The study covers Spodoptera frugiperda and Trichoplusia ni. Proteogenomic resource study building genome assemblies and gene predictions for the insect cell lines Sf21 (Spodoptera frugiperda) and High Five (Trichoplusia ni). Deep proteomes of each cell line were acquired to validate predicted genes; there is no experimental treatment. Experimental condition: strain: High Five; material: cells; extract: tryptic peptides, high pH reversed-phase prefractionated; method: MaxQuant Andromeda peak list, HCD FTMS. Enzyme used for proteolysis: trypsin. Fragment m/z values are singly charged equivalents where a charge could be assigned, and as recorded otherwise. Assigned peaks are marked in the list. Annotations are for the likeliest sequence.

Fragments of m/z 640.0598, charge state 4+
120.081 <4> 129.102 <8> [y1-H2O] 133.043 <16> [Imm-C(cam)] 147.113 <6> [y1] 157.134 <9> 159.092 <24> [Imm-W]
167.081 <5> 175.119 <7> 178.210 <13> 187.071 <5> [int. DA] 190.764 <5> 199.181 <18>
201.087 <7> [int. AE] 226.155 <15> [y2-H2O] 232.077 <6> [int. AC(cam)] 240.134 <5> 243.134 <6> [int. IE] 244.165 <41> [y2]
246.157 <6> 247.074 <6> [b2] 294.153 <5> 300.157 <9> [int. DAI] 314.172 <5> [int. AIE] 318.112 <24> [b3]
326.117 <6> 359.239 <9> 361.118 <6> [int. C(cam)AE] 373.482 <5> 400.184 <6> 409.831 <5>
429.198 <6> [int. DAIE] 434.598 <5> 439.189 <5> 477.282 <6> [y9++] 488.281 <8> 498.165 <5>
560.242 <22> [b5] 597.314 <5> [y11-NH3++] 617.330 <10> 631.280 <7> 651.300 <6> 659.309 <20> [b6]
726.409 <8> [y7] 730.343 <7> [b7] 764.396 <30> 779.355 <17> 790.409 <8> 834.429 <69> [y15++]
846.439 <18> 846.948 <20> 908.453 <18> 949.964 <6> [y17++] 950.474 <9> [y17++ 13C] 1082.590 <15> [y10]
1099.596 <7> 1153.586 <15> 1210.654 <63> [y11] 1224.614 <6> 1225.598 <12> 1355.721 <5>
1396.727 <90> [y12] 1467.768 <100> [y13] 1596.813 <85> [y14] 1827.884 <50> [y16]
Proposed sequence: MDAIEVAC(cam)AEAWQEARPGAEKPK
Confidence in the match: almost certain
Mods: carbamidomethylation on C8 | Elemental formula: C109H173N31O36S2 | Monoisotopic mass: 2556.2101 Da | Bonds covered: 15 of 22 | Organism: Trichoplusia ni | Precursor neutral mass: 2556.210 Da | Order not shown by the fragments: M1-D2, I4-E5, A15-R16, P17-K21